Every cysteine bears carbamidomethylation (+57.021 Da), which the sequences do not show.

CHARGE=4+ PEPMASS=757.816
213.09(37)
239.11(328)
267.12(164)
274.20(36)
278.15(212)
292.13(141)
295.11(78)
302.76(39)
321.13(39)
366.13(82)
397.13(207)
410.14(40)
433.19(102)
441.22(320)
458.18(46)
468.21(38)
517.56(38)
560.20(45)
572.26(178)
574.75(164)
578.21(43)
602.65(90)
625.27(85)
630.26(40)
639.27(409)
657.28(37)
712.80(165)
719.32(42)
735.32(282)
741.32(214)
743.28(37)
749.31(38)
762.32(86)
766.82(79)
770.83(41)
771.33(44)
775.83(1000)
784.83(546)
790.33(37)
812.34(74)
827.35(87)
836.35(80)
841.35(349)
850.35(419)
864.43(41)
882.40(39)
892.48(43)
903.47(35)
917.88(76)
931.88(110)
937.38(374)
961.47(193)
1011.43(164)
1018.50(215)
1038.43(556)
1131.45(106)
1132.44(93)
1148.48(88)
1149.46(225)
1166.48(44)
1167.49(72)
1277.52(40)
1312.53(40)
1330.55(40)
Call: THGHGQTYEHEFGSMYQTSDYMYMK (99%)
PTMs: none
Share of listed intensity explained: 76%
Cleavages seen: 17 of 24
Protein match: Larval serum protein 1 alpha chain (Lsp1alpha, P11995)
Species: Drosophila melanogaster
Measured neutral mass: 3027.235 Da
Stretches of unproven order: T1-H2, G3-H4, G5-T7, Y8-E9, M15-Y16, M24-K25
Fragment ions: 239.11 = b(2) | 267.12 = MY-CO internal | 278.15 = y(2) | 292.13 = YQ internal | 295.11 = MY internal | 366.13 = SDY internal | 410.14 = DYM internal | 433.19 = b(4) | 441.22 = y(3) | 458.18 = YMY internal | 572.26 = y(4) | 574.75 = b(10)(2+) | 630.26 = b(11)-H2O(2+) | 639.27 = b(11)(2+) | 712.80 = b(12)(2+) | 719.32 = b(7) | 735.32 = y(5) | 741.32 = b(13)(2+) | 775.83 = b(14)-H2O(2+) | 784.83 = b(14)(2+) | 841.35 = b(15)-H2O(2+) | 850.35 = y(6) | 931.88 = b(16)(2+) | 937.38 = y(7) | 1011.43 = b(9) | 1038.43 = y(8) | 1131.45 = b(10)-NH3 | 1148.48 = b(10) | 1149.46 = y(9)-NH3 | 1166.48 = y(9) | 1312.53 = y(10)-NH3

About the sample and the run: Source species: Drosophila melanogaster. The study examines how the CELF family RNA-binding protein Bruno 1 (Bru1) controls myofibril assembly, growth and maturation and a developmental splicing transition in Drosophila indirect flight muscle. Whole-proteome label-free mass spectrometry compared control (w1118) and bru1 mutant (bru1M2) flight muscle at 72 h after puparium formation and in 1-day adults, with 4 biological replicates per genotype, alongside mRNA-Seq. Sample conditions: material: flight muscle. Peptides were produced with trypsin as the protease. Acquired on Q Exactive HF with HCD.